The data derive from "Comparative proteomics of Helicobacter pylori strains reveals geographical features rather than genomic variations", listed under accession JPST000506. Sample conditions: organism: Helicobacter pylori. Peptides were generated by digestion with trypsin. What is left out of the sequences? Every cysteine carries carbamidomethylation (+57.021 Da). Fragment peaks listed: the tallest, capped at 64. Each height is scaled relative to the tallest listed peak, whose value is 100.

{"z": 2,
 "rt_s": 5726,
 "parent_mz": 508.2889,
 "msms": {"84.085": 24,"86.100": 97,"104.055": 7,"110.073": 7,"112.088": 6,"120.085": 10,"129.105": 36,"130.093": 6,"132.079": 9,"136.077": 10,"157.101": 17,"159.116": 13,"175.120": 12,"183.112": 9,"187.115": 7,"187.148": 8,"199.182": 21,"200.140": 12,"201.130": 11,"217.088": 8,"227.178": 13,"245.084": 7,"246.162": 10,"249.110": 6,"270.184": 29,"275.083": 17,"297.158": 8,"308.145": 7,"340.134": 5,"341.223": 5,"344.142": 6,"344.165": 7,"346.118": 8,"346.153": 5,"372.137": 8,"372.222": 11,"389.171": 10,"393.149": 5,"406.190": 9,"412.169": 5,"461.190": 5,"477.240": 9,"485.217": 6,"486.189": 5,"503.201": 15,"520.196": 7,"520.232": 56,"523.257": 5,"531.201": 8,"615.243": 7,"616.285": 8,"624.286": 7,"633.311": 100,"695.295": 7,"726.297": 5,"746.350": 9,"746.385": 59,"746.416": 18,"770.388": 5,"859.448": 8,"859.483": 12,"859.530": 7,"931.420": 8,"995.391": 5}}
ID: GVILINCAR [0.50] or GVILLNCAR [0.50]
Neutral mass: 1014.563 Da
Explained peaks (top candidate): {"175.120": "y1 +R", "406.190": "y3 +CA", "520.232": "y4 +N", "633.311": "y5 +I", "859.483": "y7 +IL", "270.184": "b3 +GVI", "503.201": "y4-17", "616.285": "y5-17", "346.118": "int(NCA)", "112.088": "imm(R-17)"}